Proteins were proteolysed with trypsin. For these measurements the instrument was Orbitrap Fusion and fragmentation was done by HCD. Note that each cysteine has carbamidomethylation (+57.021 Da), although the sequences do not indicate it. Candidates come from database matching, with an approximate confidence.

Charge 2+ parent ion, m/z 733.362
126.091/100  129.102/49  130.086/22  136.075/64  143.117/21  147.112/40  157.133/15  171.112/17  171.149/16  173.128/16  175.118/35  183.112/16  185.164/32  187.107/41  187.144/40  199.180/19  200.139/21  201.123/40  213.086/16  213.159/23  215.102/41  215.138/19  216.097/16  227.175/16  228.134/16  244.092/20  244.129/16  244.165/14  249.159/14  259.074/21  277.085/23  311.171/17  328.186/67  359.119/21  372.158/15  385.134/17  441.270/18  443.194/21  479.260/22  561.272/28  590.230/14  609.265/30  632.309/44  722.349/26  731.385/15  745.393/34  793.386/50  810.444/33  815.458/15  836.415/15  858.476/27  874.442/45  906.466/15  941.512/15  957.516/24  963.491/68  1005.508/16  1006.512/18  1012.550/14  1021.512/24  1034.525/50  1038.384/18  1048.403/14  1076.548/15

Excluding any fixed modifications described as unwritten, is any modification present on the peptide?
Yes. On the peptide: oxidation on M2 and oxidation on M5.

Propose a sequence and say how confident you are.
EM(+15.99)IAM(+15.99)LLAGGQGSR
Assignment confidence: 0.99

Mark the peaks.
175.118 y1 | 213.086 b2-CH4SO | 259.074 b2-H2O | 277.085 b2 | 372.158 b3-H2O | 443.194 b4-H2O | 561.272 y6 | 590.230 b5-H2O | 632.309 y7 | 745.393 y8 | 858.476 y9 | 941.512 y10-CH4SO | 1005.508 y10 | 1006.512 y10 M+1 | 1012.550 y11-CH4SO | 1076.548 y11

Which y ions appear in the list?
y1, y6, y7, y8, y9, y10 and y11.

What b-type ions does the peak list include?
b2.

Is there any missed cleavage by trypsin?
None present.

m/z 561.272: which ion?
m/z 561.272: y6, the last 6 residues (GGQGSR), charge 1+.